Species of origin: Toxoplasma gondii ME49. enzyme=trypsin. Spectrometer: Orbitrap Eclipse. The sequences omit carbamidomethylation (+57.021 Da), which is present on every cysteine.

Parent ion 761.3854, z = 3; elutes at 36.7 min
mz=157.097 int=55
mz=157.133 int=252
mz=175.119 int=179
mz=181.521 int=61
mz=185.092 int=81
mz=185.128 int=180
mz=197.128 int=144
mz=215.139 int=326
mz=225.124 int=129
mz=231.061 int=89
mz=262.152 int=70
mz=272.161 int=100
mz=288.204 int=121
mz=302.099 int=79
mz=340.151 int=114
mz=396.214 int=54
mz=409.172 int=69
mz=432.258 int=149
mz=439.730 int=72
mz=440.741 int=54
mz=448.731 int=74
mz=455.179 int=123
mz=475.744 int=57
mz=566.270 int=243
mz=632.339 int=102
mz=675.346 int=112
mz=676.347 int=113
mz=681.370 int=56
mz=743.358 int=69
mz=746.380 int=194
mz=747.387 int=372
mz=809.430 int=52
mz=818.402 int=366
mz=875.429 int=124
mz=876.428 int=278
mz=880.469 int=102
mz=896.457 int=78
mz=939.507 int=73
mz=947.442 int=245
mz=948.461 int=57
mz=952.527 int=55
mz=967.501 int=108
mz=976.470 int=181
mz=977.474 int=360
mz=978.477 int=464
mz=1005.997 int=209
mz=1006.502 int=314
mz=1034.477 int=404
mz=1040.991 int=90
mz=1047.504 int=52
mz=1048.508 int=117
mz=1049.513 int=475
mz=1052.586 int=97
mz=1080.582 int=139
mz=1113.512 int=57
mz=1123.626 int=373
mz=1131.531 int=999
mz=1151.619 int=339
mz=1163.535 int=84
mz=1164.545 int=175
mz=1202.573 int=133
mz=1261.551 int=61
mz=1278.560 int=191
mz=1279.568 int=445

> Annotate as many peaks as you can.
mz,ion
175.119,y1 +R
288.204,y2 +L
632.339,y5 +TNE
818.402,y7 +GE
947.442,y8 +E
1034.477,y9 +S
1131.531,y10 +P
566.270,y10(2+)
1202.573,y11 +A
1005.997,y19(2+)
1049.513,y20(2+) +S
185.128,b2 +AL
272.161,b3 +S
952.527,b10
1080.582,b11 +Q
1151.619,b12 +A
876.428,b18(2+)
1113.512,y10-18
948.461,y18-18(2+)
1040.991,y20-17(2+)
157.133,a2
1052.586,a11
1123.626,a12
157.097,int(SP-28)
185.092,int(SP)
1006.502,y19(2+) M+1

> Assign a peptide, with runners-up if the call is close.
ALSPARPATSQAPSEGETNELR, 0.99

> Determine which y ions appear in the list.
y1, y2, y5, y7, y8, y9, y10, y11, y19 and y20.

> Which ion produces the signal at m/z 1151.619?
At m/z 1151.619: b12, corresponding to the first 12 residues (ALSPARPATSQA), charge 1+.